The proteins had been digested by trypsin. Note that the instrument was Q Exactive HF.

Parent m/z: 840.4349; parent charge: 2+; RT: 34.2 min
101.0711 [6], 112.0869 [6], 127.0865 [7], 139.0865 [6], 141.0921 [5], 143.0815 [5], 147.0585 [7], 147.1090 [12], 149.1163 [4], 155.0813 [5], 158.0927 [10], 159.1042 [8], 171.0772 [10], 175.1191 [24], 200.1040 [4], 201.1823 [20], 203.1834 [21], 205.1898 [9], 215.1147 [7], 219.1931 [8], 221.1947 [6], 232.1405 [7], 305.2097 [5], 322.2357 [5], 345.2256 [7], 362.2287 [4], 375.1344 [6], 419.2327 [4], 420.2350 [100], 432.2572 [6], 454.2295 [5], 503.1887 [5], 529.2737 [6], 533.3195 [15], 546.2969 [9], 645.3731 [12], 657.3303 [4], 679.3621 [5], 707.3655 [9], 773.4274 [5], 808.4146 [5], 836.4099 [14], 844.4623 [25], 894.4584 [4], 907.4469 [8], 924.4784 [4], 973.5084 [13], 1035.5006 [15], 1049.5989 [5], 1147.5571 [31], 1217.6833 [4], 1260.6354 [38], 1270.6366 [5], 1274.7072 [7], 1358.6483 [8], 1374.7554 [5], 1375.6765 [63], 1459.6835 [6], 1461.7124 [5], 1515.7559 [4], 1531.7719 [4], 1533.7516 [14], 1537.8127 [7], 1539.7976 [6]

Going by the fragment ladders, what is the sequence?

The precursor is at m/z 840.4349, its charge is 2+, and its neutral mass is 1678.855 Da.

The y-ion series, read from the C-terminus, with a start of 19.018 (water plus a proton):
y1 175.1191: +156.1013 = R
y2 232.1405: +57.0214 = G
y3 345.2256: +113.0851 = L/I
y4 432.2572: +87.0316 = S
y5 546.2969: +114.0397 = N
y6 645.3731: +99.0762 = V
y7 773.4274: +128.0543 = Q
y8 844.4623: +71.0349 = A
y9 973.5084: +129.0461 = E
y? 1147.5571: +174.0487 = tentatively S + S
y? 1260.6354: +113.0783 = L/I
Difference between MH+ and the last y ion: 419.23 = D with the terminal +304.21

b ladder, starting at 1.007 for a proton, read from the N-terminus:
b1 420.2350: +419.2277 = D with the terminal +304.21
b2 533.3195: +113.0845 = L/I
b? 707.3655: +174.0460 = tentatively S + S
b? 836.4099: +129.0444 = E
b? 907.4469: +71.0370 = A
b? 1035.5006: +128.0537 = Q

These steps get as far as [+304.2054]-DL<gap 174.0460>EAQVNSLGR, leaving the gaps open. Leu and Ile weigh the same, so both are written L.

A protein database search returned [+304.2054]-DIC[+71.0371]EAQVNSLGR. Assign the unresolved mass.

- C[+71.0371]: calculated 174.046, observed 174.0460
The peptide's calculated mass is 1678.862 Da.

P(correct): 90%
Peak annotations: 101.0711 is Imm-Q, 112.0869 is Imm-R-NH3, 158.0927 is y1-NH3, 175.1191 is y1, 200.1040 is AQ internal, 215.1147 is y2-NH3, 232.1405 is y2, 305.2097 is cleaved tag, 345.2256 is y3, 375.1344 is C[+71.0371]EA internal, 420.2350 is b1, 432.2572 is y4, 503.1887 is C[+71.0371]EAQ internal, 529.2737 is y5-NH3, 533.3195 is b2, 546.2969 is y5, 645.3731 is y6, 679.3621 is a3, 707.3655 is b3, 773.4274 is y7, 808.4146 is a4, 836.4099 is b4, 844.4623 is y8, 907.4469 is b5, 973.5084 is y9, 1035.5006 is b6, 1147.5571 is y10, 1260.6354 is y11